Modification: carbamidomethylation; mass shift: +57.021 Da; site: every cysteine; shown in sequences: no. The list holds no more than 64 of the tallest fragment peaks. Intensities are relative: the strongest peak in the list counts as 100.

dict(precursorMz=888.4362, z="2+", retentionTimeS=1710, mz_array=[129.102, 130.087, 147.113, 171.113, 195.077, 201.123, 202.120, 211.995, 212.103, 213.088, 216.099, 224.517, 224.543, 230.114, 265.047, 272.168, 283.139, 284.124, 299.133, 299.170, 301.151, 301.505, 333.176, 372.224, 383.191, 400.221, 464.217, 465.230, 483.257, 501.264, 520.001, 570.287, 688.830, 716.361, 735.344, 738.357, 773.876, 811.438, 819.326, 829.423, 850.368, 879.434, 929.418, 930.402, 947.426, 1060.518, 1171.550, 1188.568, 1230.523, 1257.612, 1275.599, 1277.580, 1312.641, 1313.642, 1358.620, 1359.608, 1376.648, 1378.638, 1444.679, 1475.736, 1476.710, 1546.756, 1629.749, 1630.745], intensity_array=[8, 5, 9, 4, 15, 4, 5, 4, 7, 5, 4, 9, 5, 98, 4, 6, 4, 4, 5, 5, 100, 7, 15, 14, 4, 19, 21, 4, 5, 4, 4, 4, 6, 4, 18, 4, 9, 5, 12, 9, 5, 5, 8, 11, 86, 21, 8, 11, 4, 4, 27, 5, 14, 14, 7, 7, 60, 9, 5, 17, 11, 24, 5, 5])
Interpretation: TQAVTSQIPDRDMGEK
Probability: 0.99
PTMs: none
Formula: C72H122N22O28S
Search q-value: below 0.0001
Marked peaks: y1-18 129.102, y1-17 130.087, y1 147.113, internal AV 171.113, internal VT 201.123, a2 202.120, b2-18 212.103, b2-17 213.088, internal SQ 216.099, b2 230.114, b3-18 283.139, b3-17 284.124, internal QAV 299.170, b3 301.151, y3 333.176, a4 372.224, b4-17 383.191, b4 400.221, y4 464.217, b5-18 483.257, b5 501.264, b6-18 570.287, y12^2+ 688.830, b7 716.361, y6 735.344, y13^2+ 738.357, y14^2+ 773.876, b8-18 811.438, y7 850.368, p-18^2+ 879.434, y8-18 929.418, y8-17 930.402, y8 947.426, y9 1060.518, y10-17 1171.550, y10 1188.568, y11-18 1257.612, y11 1275.599, b12 1312.641, b12 isotope 1313.642, y12-18 1358.620, y12-17 1359.608, y12 1376.648, y13 1475.736, y14 1546.756, b15 1629.749, b15 isotope 1630.745

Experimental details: Sample organism: Streptomyces peucetius subsp. caesius. The proteins were cleaved with trypsin. Spectra were recorded on Q Exactive HF using HCD fragmentation.